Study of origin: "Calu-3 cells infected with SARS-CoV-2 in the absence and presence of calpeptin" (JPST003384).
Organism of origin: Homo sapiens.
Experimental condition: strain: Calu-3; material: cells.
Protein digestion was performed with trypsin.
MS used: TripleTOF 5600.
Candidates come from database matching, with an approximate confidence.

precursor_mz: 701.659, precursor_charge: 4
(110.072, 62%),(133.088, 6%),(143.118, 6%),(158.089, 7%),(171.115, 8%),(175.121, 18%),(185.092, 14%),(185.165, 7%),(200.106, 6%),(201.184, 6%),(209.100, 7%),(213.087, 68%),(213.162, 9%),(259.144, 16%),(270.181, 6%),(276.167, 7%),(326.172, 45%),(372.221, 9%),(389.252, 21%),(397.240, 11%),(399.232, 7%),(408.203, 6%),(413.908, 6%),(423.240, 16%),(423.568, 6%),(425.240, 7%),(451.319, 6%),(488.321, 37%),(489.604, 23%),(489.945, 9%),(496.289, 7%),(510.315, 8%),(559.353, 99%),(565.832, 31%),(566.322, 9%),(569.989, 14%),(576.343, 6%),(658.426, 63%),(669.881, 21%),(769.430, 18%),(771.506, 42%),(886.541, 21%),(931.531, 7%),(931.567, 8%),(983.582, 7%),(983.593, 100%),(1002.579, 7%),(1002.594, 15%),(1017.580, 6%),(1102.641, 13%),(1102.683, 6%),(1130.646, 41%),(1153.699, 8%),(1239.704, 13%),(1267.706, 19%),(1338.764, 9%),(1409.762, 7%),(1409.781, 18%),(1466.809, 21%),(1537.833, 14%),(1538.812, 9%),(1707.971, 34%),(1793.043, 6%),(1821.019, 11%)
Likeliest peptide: (itraq8)-RDELLAQHAAGALGLPDLVAVLTR (0.99)
PTMs: an iTRAQ 8-plex tag on the N-terminus
Monoisotopic mass: 2802.6023 Da
Share of listed intensity explained: 86%
Bonds covered: 20 of 23
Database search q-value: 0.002
Taxon: Homo sapiens
Order not shown by the fragments: R1-D2, E3-L5
Matched peaks:
175.121 → y1
276.167 → y2
389.252 → y3
488.321 → y4
559.353 → y5
658.426 → y6
771.506 → y7
886.541 → y8
983.593 → y9
1153.699 → y11
576.343 → b2
931.567 → b5
1002.594 → b6
1130.646 → b7
565.832 → b7++
1267.706 → b8
423.240 → b8+++
1338.764 → b9
669.881 → b9++
1409.781 → b10
1466.809 → b11
489.604 → b11+++
1537.833 → b12
769.430 → b12++
1707.971 → b14
569.989 → b14+++
1821.019 → b15
259.144 → y2-NH3
372.221 → y3-NH3
1793.043 → a15
143.118 → internal-LG-CO
171.115 → internal-LG
185.092 → internal-PD-CO
185.165 → internal-LV-CO
200.106 → internal-AQ
213.087 → internal-PD
213.162 → internal-LV
270.181 → internal-VAV
326.172 → internal-LPD
408.203 → internal-AQHA
425.240 → internal-PDLV
110.072 → imm H